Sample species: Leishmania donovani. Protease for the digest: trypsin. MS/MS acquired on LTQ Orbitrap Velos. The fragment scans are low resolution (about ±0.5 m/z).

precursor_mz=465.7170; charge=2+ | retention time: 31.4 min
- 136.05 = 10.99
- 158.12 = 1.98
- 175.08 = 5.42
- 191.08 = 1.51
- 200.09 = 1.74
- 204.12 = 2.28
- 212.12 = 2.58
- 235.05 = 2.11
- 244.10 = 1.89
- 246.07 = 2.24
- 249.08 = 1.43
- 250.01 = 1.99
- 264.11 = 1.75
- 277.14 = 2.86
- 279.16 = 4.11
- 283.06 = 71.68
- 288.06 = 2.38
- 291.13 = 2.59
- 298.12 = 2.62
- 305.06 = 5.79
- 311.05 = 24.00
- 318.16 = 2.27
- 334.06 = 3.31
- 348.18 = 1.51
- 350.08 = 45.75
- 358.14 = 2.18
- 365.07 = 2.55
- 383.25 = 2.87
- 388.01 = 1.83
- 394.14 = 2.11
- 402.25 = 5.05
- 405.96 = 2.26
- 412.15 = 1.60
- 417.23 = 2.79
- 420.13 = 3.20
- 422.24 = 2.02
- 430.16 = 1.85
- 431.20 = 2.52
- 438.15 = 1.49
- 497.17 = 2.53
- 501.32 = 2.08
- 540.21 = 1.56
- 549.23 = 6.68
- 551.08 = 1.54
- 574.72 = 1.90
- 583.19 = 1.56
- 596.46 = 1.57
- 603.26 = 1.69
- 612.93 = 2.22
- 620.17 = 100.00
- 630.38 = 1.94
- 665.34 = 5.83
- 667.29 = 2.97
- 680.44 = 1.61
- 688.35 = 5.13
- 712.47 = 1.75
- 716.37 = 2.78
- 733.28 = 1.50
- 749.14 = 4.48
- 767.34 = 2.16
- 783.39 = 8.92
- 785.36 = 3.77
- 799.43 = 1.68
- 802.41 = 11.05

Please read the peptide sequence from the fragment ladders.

At charge 2+, a precursor m/z of 465.7170 gives a neutral mass of 929.419 Da.

y fragments, read from the C-terminus, starting with one water and one proton (19.018):
y? 291.13: +272.11 = a gap, left open
y? 420.13: +129.00 = E
y? 549.23: +129.10 = E
y? 620.17: +70.94 = A
y? 783.39: +163.22 = Y
From the last y ion to the whole peptide (MH+): 147.04 = F

So far the sequence reads FYAEE<gap 272.11>, with masses in place of the unread parts.

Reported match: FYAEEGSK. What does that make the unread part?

The gap of 272.11 is GSK, calculated 272.148.
The whole peptide comes to 929.413 Da, against 929.419 measured.

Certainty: 99%
Peak identities: 136.05 (Imm-Y); 283.06 (a2); 291.13 (y3); 311.05 (b2); 402.25 (y4-H2O); 420.13 (y4); 549.23 (y5); 620.17 (y6); 783.39 (y7)